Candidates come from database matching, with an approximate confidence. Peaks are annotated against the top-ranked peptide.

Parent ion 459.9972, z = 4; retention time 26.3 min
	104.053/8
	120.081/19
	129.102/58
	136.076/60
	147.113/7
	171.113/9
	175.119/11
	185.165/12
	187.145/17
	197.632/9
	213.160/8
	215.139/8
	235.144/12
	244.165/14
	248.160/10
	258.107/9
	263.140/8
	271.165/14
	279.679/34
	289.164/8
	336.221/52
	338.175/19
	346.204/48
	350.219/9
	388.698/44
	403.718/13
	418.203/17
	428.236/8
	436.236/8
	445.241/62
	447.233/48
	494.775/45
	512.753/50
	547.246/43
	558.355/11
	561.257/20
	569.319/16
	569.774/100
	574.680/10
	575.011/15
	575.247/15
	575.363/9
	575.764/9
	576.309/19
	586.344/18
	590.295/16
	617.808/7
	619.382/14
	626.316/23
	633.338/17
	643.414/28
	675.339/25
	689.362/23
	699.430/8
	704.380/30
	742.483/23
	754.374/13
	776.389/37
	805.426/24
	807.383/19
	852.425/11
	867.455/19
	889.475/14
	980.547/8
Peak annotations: 104.053 = imm(M); 120.081 = imm(F); 175.119 = y(1); 346.204 = y(5)²⁺; 350.219 = b(6)²⁺; 403.718 = y(6)²⁺; 428.236 = y(3)-NH3; 447.233 = y(7)²⁺; 512.753 = y(8)²⁺; 558.355 = a(5); 561.257 = y(9)-NH3²⁺; 569.319 = b(5)-NH3; 569.774 = y(9)²⁺; 586.344 = b(5); 617.808 = y(10)-NH3²⁺; 626.316 = y(10)²⁺; 699.430 = b(6)
Best hit: KRGPFLNMSDFVNRR
Probability correct: 0.99
Runners-up: none close
Modifications: none
Elemental formula: C80H129N27O21S
Matched intensity: 30%
Backbone bonds with an ion: 7 of 14
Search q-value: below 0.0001
Observed mass: 1835.960 Da
Probable co-eluting peptide: NFKAEVYVLTKEEGGR (4+, m/z 460.75): 289.164 = y(3); 418.203 = y(4); 547.246 = y(5); 590.295 = b(5); 675.339 = y(6); 689.362 = b(6); 776.389 = y(7); 852.425 = b(7); 889.475 = y(8)

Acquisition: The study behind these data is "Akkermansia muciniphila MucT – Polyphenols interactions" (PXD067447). This sample is of Akkermansia muciniphila ATCC BAA-835 origin. The sample: strain: MucT (ATCC BAA-835); material: cells; medium: basal medium; treatment: vehicle control; time: 12 h. For digestion, trypsin was used. Fragment spectra were generated by HCD and measured on Orbitrap Exploris 480.